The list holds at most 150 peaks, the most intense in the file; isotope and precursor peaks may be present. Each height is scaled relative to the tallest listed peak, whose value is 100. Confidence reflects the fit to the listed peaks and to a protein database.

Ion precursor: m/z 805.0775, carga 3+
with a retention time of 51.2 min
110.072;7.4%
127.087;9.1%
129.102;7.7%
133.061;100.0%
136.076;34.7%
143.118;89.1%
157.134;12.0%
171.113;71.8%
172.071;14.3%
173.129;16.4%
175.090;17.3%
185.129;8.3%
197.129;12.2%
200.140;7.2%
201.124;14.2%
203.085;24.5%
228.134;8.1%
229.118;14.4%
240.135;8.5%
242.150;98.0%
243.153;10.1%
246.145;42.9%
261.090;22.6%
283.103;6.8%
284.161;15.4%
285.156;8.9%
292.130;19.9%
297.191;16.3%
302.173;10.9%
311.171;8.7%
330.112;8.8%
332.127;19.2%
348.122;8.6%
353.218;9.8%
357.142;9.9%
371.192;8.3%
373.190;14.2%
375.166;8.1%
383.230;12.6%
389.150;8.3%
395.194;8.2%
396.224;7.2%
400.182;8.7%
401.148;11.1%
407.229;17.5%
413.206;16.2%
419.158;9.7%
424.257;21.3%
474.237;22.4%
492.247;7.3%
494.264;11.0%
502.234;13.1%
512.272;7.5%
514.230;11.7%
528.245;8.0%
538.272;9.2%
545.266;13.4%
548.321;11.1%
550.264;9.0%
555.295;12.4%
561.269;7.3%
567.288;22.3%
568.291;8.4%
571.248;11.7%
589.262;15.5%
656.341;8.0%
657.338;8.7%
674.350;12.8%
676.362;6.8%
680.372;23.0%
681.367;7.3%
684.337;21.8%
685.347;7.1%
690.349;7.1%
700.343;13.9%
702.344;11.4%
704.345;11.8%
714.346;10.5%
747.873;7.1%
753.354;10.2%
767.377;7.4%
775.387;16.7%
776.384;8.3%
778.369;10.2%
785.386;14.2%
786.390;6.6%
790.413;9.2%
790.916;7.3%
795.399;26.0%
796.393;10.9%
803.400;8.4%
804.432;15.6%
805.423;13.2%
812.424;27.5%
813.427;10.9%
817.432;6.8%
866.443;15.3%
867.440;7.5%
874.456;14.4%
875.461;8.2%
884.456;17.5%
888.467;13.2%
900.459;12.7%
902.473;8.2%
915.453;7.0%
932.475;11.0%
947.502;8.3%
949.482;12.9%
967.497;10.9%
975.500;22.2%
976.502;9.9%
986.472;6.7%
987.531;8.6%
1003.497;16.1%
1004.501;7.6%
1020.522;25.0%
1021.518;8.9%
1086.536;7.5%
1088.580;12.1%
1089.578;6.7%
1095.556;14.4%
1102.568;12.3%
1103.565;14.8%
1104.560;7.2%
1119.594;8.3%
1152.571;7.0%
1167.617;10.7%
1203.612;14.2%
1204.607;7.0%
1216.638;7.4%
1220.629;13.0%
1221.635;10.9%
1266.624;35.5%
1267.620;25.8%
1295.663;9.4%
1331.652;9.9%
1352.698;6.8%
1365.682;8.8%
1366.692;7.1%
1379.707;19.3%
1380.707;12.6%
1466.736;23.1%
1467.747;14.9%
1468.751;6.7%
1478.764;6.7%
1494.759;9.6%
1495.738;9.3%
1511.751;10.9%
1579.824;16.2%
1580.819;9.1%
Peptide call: GIAMESITVYQTVAHPGIQGNLN
Est. probability: 99%
PTMs: none
Molecular formula: C105H169N29O34S
Explained intensity: 57%
Protein: Uroporphyrinogen-III synthase (Mgu, P10746)
Residues: 159-181
Species: Homo sapiens
Neutral mass: 2412.211 Da
Stretches of unproven order: G1-I2, Y10-Q11, P16-I18, Q19-N21
Matched peaks: 110.072 Imm-H; 133.061 y1; 136.076 Imm-Y; 143.118 a2; 157.134 int IA-CO; 171.113 b2; 172.071 int GN; 173.129 int SI-CO; 175.090 int AM-CO; 185.129 int IA; 201.124 int SI; 203.085 int AM; 228.134 y2-H2O; 229.118 y2-NH3; 242.150 b3; 243.153 b3 M+1; 246.145 y2; 261.090 int ME; 284.161 int SIT-H2O; 285.156 int GNL; 292.130 int YQ; 302.173 int SIT; 330.112 int MES-H2O; 332.127 int AME; 348.122 int MES; 373.190 b4; 396.224 int PGIQ; 400.182 y4-NH3; 419.158 int AMES; 474.237 a5; 492.247 int TVYQ; 502.234 b5; 528.245 y5-NH3; 545.266 y5; 561.269 a6; 567.288 int PGIQGN; 568.291 int PGIQGN M+1; 571.248 b6-H2O; 589.262 b6; 674.350 a7; 684.337 b7-H2O; 702.344 b7; 747.873 y14-NH3++; 785.386 b8-H2O; 786.390 b8-H2O M+1; 795.399 y8-NH3; 803.400 b8; 812.424 y8; 813.427 y8 M+1; 884.456 b9-H2O; 902.473 b9; 947.502 y18-H2O++; 949.482 y9; 1003.497 y10-NH3; 1004.501 y10-NH3 M+1; 1020.522 y10; 1021.518 y10 M+1; 1086.536 y20++; 1102.568 y11-NH3; 1103.565 y11-NH3 M+1; 1104.560 y11-NH3 M+2; 1119.594 y11; 1203.612 y12-NH3; 1204.607 y12-NH3 M+1; 1220.629 y12; 1221.635 y12 M+1; 1331.652 y13-NH3; 1511.751 y14

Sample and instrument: Material from Homo sapiens was analysed. Fragmentation by HCD.